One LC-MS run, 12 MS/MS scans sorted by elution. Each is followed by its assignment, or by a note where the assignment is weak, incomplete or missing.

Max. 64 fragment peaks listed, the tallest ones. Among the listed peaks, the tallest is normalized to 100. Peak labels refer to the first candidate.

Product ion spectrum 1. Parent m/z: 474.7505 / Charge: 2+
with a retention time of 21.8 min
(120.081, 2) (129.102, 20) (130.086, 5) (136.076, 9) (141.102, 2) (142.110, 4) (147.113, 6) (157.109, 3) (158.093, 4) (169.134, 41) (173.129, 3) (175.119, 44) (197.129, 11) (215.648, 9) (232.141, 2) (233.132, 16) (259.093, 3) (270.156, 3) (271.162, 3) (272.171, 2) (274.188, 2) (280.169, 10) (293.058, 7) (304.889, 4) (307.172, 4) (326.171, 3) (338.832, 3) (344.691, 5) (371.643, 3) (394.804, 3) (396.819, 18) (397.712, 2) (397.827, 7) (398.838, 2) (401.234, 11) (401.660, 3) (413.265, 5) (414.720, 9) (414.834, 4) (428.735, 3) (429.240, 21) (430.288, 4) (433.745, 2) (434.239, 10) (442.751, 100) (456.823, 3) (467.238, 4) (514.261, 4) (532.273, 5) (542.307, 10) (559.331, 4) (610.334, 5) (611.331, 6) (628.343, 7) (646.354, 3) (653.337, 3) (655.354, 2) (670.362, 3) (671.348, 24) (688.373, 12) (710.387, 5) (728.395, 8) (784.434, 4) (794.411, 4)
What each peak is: 175.119 [y1+], 559.331 [y4+], 280.169 [y4++], 688.373 [y5+], 344.691 [y5++], 401.234 [y6++], 157.109 [y1-H2O+], 158.093 [y1-NH3+], 542.307 [y4-NH3+], 271.162 [y4-H2O++], 670.362 [y5-H2O+], 671.348 [y5-NH3+], 784.434 [y6-NH3+], 197.129 [b2-CH4SO+], 326.171 [b3-CH4SO+], 710.387 [b6-CH4SO+], 233.132 [a2+], 442.751 [precursor-CH4SO++], 514.261 [internal EDLR]
Sequence: M(ox)LEDLRR
ID confidence: more likely than not, 70%
Lower-ranked matches: EM(ox)LERVR (less likely, 15%)
More than one peptide fits the precursor and some of the fragments.

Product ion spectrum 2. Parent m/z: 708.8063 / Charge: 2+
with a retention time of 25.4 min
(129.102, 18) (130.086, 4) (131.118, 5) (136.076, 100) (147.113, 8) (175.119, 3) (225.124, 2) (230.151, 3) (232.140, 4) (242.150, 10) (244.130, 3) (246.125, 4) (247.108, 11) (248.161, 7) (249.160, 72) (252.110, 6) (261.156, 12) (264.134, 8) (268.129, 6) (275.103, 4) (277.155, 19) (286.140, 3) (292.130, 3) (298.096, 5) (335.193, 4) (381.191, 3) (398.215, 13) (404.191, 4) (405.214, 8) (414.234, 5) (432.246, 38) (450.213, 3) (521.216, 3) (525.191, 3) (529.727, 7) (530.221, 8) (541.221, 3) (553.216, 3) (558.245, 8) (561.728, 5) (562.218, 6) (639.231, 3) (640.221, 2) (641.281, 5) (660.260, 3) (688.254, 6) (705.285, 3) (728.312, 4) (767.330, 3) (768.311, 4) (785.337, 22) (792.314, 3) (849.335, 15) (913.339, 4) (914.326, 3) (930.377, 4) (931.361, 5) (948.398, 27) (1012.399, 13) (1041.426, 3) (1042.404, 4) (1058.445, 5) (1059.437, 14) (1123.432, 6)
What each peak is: 147.113 [y1+], 261.156 [y2+], 398.215 [y3+], 558.245 [y4+], 705.285 [y5+], 792.314 [y6+], 849.335 [y7+], 1012.399 [y8+], 277.155 [b2+], 405.214 [b3+], 129.102 [y1-H2O+], 130.086 [y1-NH3+], 244.130 [y2-NH3+], 381.191 [y3-NH3+], 541.221 [y4-NH3+], 641.281 [y5-CH4SO+], 688.254 [y5-NH3+], 728.312 [y6-CH4SO+], 785.337 [y7-CH4SO+], 948.398 [y8-CH4SO+], 1123.432 [y9-NH3+], 561.728 [y9-H2O++], 562.218 [y9-NH3++], 249.160 [a2+], 242.150 [internal LQ], 252.110 [internal HN], 264.134 [internal QY-CO], 292.130 [internal QY], 298.096 [internal C(cam)H], 136.076 [imm(Y)]
Sequence: YLQYGSM(ox)C(cam)HNK
ID confidence: almost certain, 99%
Theoretical neutral mass: 1415.5962 Da; Order taken from the database: Y1-L2

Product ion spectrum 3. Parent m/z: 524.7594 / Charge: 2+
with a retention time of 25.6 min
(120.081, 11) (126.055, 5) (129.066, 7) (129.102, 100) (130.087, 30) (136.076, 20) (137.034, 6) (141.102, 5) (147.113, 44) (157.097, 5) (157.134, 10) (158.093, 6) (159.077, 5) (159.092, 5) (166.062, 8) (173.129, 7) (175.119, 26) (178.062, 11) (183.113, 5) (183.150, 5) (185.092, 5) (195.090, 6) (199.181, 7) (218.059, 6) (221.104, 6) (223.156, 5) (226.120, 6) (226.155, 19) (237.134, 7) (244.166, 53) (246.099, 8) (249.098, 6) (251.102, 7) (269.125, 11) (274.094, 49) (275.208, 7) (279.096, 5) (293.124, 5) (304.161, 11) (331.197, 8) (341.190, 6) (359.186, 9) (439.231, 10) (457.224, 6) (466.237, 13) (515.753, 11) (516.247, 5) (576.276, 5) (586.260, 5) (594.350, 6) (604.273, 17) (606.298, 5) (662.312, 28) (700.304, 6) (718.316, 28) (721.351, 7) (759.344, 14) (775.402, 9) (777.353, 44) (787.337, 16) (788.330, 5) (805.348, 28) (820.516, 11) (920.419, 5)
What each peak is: 147.113 [y1+], 244.166 [y2+], 359.186 [y3+], 805.348 [b6+], 129.102 [y1-H2O+], 130.087 [y1-NH3+], 226.155 [y2-H2O+], 787.337 [b6-H2O+], 788.330 [b6-NH3+], 777.353 [a6+], 515.753 [precursor-H2O++], 516.247 [precursor-NH3++]
Sequence: EERKM(ox)DPK
ID confidence: about even, 60%

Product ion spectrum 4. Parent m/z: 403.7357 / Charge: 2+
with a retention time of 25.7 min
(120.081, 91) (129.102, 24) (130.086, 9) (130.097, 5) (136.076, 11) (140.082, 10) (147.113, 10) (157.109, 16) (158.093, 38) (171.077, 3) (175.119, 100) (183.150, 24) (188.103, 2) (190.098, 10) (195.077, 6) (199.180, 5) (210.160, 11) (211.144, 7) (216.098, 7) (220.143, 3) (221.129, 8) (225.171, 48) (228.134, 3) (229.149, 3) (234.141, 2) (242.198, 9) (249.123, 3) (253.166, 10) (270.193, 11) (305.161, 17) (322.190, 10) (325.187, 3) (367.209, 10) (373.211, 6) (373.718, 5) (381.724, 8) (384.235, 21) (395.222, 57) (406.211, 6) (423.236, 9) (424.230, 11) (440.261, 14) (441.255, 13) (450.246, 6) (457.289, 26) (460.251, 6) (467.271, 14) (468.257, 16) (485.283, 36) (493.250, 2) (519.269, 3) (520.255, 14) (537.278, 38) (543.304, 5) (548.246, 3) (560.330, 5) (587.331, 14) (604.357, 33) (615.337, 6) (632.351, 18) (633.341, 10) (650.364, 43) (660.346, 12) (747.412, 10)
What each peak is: none made
Sequence: unknown

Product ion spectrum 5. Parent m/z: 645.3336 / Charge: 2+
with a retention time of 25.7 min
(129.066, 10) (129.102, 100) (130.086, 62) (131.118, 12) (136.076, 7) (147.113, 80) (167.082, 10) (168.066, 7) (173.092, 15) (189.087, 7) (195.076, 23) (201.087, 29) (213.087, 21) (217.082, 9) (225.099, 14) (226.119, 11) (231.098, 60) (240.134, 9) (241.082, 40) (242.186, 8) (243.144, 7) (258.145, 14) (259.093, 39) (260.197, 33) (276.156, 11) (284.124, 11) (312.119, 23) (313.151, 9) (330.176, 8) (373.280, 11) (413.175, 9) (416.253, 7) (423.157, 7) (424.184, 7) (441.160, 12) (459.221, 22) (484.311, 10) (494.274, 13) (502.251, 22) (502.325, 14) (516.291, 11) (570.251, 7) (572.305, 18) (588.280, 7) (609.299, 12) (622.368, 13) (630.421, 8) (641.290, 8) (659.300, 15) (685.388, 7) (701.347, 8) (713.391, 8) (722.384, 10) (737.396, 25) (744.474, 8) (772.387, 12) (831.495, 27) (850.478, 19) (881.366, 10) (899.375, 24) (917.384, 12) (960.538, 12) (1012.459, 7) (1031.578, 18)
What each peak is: 147.113 [y1+], 260.197 [y2+], 373.280 [y3+], 502.325 [y4+], 659.300 [b7+], 917.384 [b9+], 129.102 [y1-H2O+], 130.086 [y1-NH3+], 242.186 [y2-H2O+], 484.311 [y4-H2O+], 570.251 [b6-H2O+], 641.290 [b7-H2O+], 899.375 [b9-H2O+], 1012.459 [b10-H2O+]
Sequence: ISTNGDAEEILK
ID confidence: highly likely, 85%
Theoretical neutral mass: 1288.6511 Da; Order taken from the database: I1-A7

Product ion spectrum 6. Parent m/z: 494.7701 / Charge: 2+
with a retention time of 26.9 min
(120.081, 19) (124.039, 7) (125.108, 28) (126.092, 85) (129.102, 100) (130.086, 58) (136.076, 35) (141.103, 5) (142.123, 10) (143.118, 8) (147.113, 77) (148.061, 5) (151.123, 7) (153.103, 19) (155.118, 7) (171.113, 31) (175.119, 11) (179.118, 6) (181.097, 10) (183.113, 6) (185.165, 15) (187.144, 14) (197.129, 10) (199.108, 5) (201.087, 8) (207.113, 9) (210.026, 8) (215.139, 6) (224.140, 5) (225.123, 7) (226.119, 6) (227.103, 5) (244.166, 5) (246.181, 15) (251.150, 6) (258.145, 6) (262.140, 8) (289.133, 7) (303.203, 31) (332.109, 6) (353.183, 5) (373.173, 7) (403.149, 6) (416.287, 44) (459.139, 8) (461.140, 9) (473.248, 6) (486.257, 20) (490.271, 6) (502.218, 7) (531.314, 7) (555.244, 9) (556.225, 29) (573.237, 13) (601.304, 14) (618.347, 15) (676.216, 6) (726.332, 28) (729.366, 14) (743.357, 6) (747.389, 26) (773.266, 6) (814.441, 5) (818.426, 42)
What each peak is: 147.113 [y1+], 246.181 [y2+], 258.145 [b2+], 486.257 [b4+], 743.357 [b6+], 129.102 [y1-H2O+], 130.086 [y1-NH3+], 726.332 [b6-NH3+]
Sequence: KEVEEQVK
ID confidence: about even, 50%

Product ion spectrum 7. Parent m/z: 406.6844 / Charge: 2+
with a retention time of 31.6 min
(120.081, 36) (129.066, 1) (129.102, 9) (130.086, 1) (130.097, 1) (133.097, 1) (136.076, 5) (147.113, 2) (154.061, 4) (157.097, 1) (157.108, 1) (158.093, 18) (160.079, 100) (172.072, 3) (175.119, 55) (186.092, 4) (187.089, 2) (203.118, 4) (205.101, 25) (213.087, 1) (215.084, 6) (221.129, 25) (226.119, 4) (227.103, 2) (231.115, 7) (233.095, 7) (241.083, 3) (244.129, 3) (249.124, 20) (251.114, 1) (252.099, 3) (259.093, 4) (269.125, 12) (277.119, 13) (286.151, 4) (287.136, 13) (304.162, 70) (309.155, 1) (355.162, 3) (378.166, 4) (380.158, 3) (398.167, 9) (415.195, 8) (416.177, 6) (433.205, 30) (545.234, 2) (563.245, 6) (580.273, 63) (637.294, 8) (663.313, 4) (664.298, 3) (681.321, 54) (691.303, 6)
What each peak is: 147.113 [y1+], 580.273 [y5+], 681.321 [y6+], 233.095 [b2+], 129.102 [y1-H2O+], 130.086 [y1-NH3+], 244.129 [y2-NH3+], 563.245 [y5-NH3+], 663.313 [y6-H2O+], 664.298 [y6-NH3+], 215.084 [b2-H2O+], 205.101 [a2+], 398.167 [precursor-NH3++], 269.125 [internal TAN-H2O], 287.136 [internal TAN]
Sequence: MTM(ox)TANK
ID confidence: less likely, 35%

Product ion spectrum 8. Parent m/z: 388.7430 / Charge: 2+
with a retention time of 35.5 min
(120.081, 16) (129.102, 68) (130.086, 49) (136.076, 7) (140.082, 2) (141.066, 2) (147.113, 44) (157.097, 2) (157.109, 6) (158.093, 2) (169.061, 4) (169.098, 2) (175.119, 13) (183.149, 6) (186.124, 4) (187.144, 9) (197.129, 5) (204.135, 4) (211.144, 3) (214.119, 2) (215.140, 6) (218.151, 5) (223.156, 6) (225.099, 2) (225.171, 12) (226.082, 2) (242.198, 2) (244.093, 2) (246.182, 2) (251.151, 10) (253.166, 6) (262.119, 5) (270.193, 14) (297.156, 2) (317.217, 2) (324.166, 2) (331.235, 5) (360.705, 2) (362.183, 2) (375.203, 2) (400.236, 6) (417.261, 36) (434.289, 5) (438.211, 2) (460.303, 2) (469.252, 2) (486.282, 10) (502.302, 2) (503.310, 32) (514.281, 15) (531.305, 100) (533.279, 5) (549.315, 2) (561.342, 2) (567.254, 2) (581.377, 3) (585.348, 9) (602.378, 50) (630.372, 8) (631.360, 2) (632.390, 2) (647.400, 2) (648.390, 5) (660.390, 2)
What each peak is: none made
Sequence: none found

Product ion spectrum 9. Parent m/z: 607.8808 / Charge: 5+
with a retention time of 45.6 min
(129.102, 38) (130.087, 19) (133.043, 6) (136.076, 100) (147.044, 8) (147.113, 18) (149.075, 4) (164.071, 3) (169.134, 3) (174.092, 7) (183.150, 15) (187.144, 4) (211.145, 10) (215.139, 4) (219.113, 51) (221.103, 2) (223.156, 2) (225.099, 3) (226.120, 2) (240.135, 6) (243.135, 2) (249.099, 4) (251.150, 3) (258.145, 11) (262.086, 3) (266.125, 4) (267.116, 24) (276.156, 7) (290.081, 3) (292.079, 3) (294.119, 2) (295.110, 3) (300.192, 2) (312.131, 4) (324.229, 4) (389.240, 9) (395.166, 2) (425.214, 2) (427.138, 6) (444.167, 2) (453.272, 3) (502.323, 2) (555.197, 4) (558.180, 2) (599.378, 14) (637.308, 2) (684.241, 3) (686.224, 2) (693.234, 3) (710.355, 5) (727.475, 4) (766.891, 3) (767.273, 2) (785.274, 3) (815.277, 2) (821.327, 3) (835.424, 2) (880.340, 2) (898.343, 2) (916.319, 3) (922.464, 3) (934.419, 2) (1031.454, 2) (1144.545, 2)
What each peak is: 147.113 [y1+], 276.156 [y2+], 389.240 [y3+], 502.323 [y4+], 599.378 [y5+], 300.192 [y5++], 727.475 [y6+], 710.355 [y11++], 766.891 [y12++], 835.424 [y13++], 922.464 [y15++], 295.110 [b2+], 129.102 [y1-H2O+], 130.087 [y1-NH3+], 258.145 [y2-H2O+], 1144.545 [y9-H2O+], 637.308 [y10-H2O++], 267.116 [a2+], 183.150 [internal PI-CO], 187.144 [internal TI-CO], 211.145 [internal PI], 215.139 [internal TI], 223.156 [internal HL-CO], 225.099 [internal SH], 243.135 [internal LE], 251.150 [internal HL], 262.086 [internal C(cam)E-CO], 266.125 [internal HQ], 290.081 [internal C(cam)E], 292.079 [internal MC(cam)], 294.119 [internal SSH-H2O], 312.131 [internal SSH], 324.229 [internal PIL], 395.166 [internal EHQ], 425.214 [internal ISSH], 427.138 [internal C(cam)EH], 453.272 [internal PILE], 555.197 [internal C(cam)EHQ], 558.180 [internal MC(cam)EH], 133.043 [imm(C(cam))], 136.076 [imm(Y)]
Sequence: YMC(cam)EHQETISSHLKEC(cam)C(cam)DKPILEK
ID confidence: highly likely, 90%
Theoretical neutral mass: 3034.3657 Da; Order taken from the database: Y1-M2, C3-I9, K14-D18

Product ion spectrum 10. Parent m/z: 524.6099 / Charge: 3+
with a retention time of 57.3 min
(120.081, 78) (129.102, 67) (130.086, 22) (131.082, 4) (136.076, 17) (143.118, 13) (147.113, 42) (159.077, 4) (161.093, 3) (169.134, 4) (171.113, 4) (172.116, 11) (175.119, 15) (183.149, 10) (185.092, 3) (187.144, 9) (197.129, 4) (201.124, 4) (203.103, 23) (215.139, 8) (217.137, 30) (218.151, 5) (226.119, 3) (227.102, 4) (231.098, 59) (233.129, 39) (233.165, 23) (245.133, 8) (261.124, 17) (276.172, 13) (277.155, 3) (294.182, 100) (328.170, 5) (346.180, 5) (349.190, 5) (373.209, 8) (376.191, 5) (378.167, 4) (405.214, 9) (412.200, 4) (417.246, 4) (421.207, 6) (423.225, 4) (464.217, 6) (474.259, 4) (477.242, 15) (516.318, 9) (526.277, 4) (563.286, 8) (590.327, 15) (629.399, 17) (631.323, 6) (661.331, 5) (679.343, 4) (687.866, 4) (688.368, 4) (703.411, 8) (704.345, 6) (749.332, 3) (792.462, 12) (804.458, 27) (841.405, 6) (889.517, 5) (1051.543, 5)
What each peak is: 147.113 [y1+], 294.182 [y2+], 423.225 [y3+], 201.124 [b2+], 405.214 [b4+], 129.102 [y1-H2O+], 130.086 [y1-NH3+], 276.172 [y2-H2O+], 277.155 [y2-NH3+], 704.345 [b13-NH3++], 120.081 [imm(F)]
Sequence: VTFGLSRNTTAEFK at M+1
ID confidence: less likely, 30%
Lower-ranked matches: EGLEAAGGRLGSGELR (less likely, 10%)
More than one peptide fits the precursor and some of the fragments.
Further peaks fit a co-eluting peptide: MITLITGGSR/2 at m/z 524.80, with 175.119 [y1+], 245.133 [b2+], 346.180 [b3+], 376.191 [y4+], 477.242 [y5+], 590.327 [y6+], 703.411 [y7+], 804.458 [y8+]

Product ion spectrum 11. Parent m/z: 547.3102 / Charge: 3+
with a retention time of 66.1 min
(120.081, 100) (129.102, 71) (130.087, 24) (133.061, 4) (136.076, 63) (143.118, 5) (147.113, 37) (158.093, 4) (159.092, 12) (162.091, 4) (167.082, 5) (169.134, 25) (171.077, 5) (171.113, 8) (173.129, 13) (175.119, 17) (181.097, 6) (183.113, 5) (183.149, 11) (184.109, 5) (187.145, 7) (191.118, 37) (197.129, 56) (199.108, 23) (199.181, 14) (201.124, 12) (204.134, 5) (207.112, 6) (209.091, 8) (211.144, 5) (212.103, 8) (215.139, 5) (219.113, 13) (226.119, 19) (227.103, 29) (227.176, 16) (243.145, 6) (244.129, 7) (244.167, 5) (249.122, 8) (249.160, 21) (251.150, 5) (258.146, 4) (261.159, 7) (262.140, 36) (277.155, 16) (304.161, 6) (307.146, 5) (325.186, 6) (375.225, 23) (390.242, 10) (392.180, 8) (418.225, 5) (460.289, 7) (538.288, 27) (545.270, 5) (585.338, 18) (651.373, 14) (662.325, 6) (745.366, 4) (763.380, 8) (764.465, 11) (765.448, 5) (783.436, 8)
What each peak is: 147.113 [y1+], 262.140 [y2+], 375.225 [y3+], 538.288 [y4+], 651.373 [y5+], 764.465 [y6+], 219.113 [b2+], 662.325 [b6+], 763.380 [b7+], 129.102 [y1-H2O+], 130.087 [y1-NH3+], 244.129 [y2-H2O+], 745.366 [b7-H2O+], 191.118 [a2+], 187.145 [internal TL-CO], 197.129 [internal TL-H2O], 199.181 [internal LI-CO], 215.139 [internal TL], 227.176 [internal LI], 243.145 [internal NK], 249.160 [internal IY-CO], 277.155 [internal IY], 390.242 [internal IIY], 392.180 [internal YLD], 120.081 [imm(F)], 136.076 [imm(Y)]
Sequence: AFSNKNTLIIYLDK
ID confidence: almost certain, 98%
Theoretical neutral mass: 1638.8981 Da; Order taken from the database: A1-F2, S3-N6

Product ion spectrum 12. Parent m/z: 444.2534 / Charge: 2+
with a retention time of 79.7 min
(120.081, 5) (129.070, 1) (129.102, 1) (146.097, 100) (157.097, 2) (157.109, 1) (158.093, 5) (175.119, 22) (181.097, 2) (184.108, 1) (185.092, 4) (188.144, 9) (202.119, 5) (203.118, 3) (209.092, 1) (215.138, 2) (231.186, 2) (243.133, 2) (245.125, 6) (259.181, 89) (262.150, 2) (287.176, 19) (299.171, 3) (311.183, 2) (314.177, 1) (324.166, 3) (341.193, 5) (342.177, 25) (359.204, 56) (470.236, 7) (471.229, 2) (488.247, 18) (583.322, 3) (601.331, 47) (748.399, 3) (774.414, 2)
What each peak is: 175.119 [y1+], 488.247 [y4+], 601.331 [y5+], 287.176 [b3+], 157.109 [y1-H2O+], 158.093 [y1-NH3+], 470.236 [y4-H2O+], 583.322 [y5-H2O+], 259.181 [a3+], 157.097 [internal PS-CO], 185.092 [internal PS], 215.138 [internal TI]
Sequence: KGTIPSER
ID confidence: less likely, 25%

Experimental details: Digest: trypsin. Spectra from Q Exactive, fragmentation method HCD.